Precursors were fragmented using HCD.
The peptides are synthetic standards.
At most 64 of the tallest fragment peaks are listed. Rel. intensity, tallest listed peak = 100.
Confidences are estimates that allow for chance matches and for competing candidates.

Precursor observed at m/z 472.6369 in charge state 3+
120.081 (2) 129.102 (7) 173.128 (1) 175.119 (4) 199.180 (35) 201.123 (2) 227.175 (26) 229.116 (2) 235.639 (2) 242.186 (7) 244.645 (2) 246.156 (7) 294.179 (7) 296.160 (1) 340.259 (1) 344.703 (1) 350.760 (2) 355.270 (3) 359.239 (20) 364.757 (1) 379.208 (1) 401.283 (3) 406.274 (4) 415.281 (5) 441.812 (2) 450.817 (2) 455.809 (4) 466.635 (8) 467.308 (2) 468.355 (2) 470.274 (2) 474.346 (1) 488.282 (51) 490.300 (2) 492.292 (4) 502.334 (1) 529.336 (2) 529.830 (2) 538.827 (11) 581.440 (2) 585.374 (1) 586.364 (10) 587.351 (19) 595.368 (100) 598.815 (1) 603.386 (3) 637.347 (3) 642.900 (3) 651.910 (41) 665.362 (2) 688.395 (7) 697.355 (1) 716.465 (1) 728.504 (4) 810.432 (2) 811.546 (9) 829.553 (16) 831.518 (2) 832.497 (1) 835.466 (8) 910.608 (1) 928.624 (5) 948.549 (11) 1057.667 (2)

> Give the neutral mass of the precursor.
Multiplying (m/z − 1.00728) by 3 gives a neutral mass of 1414.889 Da.

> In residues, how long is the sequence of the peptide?
The peptide is 12 residues long.

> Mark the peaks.
y1 at 175.12; y2 at 246.16; y3 at 359.24; y4 at 488.28; y4++ at 244.65; y5 at 587.35; y5++ at 294.18; y6 at 688.40; y6++ at 344.70; y7 at 835.47; y8 at 948.55; y9++ at 538.83; y10++ at 595.37; y11++ at 651.91; b2 at 227.18; b3 at 340.26; b4 at 468.36; b5 at 581.44; b6 at 728.50; b6++ at 364.76; b7 at 829.55; b7++ at 415.28; b8 at 928.62; b9 at 1057.67; b9++ at 529.34; y4-H2O at 470.27; y4-H2O++ at 235.64; y10-H2O++ at 586.36; y11-H2O++ at 642.90; b7-H2O at 811.55; b7-H2O++ at 406.27; b8-H2O at 910.61; b8-H2O++ at 455.81; a2 at 199.18; p-H2O+++ at 466.64; internal TV-CO at 173.13; internal TV at 201.12; internal VE at 229.12; internal LK at 242.19; internal LLK at 355.27; internal KIFT at 490.30; internal LKIF at 502.33; Imm-F at 120.08

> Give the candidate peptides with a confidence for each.
* ILLKIFTVELAR, probability 99%

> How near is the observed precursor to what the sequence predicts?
-1.6 ppm, based on a calculated m/z of 472.6377.

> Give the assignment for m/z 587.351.
Peak m/z 587.351 -> y5: the last 5 residues (VELAR), charge 1+.